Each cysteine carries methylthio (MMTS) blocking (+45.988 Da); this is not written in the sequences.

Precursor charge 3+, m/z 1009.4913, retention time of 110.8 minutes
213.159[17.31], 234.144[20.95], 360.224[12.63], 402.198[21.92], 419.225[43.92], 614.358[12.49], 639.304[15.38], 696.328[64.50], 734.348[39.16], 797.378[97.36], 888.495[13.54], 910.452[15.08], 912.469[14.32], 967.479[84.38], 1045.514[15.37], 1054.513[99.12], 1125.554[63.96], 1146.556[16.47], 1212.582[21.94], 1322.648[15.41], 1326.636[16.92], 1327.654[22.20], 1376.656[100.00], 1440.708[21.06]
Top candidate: LVSEGKPGILESDDLM[+15.9949]NSASGLTGGYGQSK
Estimated probability: 90%
Formula: C127H208N34O49S
Explained intensity: 71%
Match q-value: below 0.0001
Species: Saccharomyces cerevisiae
Precursor neutral mass: 3025.452 Da
Marked peaks:
213.159  b2
234.144  y2
402.198  y4-17
419.225  y4
614.358  b6
639.304  y6
696.328  y7
797.378  y8
910.452  y9
967.479  y10
1054.513  y11
1125.554  y12
1212.582  y13
1326.636  y14
1440.708  b14

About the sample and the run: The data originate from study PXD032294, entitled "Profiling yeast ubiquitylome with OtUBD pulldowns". Source species: Saccharomyces cerevisiae. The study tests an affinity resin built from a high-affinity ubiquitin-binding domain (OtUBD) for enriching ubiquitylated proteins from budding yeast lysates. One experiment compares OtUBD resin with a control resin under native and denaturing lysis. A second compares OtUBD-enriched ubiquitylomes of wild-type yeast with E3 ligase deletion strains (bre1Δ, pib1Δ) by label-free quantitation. Sample conditions: material: whole cell lysate, affinity pulldown eluate; medium: YPD; time: mid-exponential phase. Enzymatic digestion was performed using trypsin. Acquired on Q Exactive.